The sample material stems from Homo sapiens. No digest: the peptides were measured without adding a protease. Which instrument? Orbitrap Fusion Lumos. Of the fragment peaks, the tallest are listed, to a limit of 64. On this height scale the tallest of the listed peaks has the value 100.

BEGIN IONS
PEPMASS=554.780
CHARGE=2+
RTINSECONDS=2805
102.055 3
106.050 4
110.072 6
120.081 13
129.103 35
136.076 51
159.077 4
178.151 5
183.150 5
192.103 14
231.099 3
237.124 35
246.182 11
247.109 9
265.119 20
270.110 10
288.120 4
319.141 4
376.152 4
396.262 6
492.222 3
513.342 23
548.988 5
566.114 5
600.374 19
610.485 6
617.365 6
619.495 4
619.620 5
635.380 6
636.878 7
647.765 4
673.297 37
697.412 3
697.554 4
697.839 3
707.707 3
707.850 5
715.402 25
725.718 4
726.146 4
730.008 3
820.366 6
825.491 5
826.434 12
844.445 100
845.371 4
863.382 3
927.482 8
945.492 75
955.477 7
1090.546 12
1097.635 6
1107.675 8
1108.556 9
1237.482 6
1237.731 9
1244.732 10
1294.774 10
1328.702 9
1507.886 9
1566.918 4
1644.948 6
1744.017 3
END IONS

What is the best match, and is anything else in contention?
- YTEDSPGLKV: secure

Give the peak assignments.
844.45  y8+
945.49  y9+
136.08  imm Y
237.12  a2+
715.40  y7+
513.34  y5+
265.12  b2+
600.37  y6+
826.43  y8-H2O+
246.18  y2+
1108.56  parent+
247.11  b2-H2O+
927.48  y9-H2O+
396.26  int PGLK
845.37  b8-H2O+
376.15  b3-H2O+
231.10  int TE
863.38  b8+
102.06  imm E